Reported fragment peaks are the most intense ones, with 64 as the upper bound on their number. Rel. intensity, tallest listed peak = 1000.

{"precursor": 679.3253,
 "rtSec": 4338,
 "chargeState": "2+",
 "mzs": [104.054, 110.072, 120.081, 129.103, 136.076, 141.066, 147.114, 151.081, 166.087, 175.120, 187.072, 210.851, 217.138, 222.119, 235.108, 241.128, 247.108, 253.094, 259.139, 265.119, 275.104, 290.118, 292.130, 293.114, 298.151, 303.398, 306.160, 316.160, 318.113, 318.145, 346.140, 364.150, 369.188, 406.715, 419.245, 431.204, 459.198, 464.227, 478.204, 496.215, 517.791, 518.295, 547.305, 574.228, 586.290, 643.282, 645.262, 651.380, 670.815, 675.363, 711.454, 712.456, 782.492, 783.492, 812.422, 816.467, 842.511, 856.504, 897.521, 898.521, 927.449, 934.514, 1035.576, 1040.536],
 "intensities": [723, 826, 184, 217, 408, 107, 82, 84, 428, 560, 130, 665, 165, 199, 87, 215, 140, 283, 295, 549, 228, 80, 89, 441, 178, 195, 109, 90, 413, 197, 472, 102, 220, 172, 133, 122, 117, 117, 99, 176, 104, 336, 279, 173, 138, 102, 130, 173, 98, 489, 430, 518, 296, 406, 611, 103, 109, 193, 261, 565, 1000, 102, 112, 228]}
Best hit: ADMIDHQQLMR
Confidence in the match: confident
Theoretical neutral mass: 1356.6278 Da
Mass error: +6.0 ppm
Explained intensity: 36%
Bonds covered: 9 of 10
Protein: AT21416p (Past1, Q8T8W3)
Location: 224-234
Protein's organism: Drosophila melanogaster
Observed mass: 1356.636 Da
Residues the ladder does not order: A1-D2
Interpreted peaks: {"104.054": "immonium M", "110.072": "immonium H", "175.120": "y1", "187.072": "b2", "290.118": "a3", "306.160": "y2", "318.113": "b3", "406.715": "y6++", "419.245": "y3", "464.227": "y7++", "547.305": "y4", "586.290": "y9++", "670.815": "precursor-NH3++", "675.363": "y5", "812.422": "y6", "927.449": "y7", "1040.536": "y8"}

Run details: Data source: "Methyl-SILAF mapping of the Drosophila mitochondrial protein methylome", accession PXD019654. Sample source (organism): Drosophila melanogaster. Protease for the digest: trypsin. Fragmentation by HCD.